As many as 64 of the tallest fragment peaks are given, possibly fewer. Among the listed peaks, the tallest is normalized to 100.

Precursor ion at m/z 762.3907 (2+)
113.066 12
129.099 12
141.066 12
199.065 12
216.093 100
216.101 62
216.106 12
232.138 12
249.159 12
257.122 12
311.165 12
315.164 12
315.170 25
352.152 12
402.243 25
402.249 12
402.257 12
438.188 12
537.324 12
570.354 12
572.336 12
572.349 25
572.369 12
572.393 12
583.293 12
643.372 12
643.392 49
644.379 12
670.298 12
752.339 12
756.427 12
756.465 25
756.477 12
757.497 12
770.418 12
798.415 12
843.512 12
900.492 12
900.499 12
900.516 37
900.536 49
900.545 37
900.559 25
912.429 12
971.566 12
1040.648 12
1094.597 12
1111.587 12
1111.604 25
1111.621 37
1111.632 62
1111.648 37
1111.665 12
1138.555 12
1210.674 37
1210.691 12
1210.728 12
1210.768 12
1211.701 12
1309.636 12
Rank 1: SQVAS(+79.97)AGSLAGLGLGR - high
Modifications: phosphorylation on S5 | Matched intensity: 29% | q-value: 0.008 | From protein: Pyruvate kinase (CHLRE_06g280950v5, A0A2K3DPM5) | Species: Chlamydomonas reinhardtii | Measured neutral mass: 1522.767 Da | Peptide ends: one end was not made by the enzyme | Order not shown by the fragments: S1-Q2, G11-L12, G13-L14, G15-R16
Ions assigned:
m/z 216.101: b2
m/z 643.392: y7
m/z 900.536: y10
m/z 1111.621: y13-98
m/z 572.349: y6
m/z 232.138: y2
m/z 315.164: b3
m/z 402.249: y4
m/z 583.293: b7-98
m/z 756.477: y8
m/z 843.512: y9
m/z 971.566: y11
m/z 1138.555: y12
m/z 1210.691: y14-98
m/z 1211.701: y14-98 M+1

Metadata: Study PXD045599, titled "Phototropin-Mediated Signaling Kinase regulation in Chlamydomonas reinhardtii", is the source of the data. The sample material stems from Chlamydomonas reinhardtii. The proteins were cleaved with trypsin. Spectra from TripleTOF 5600.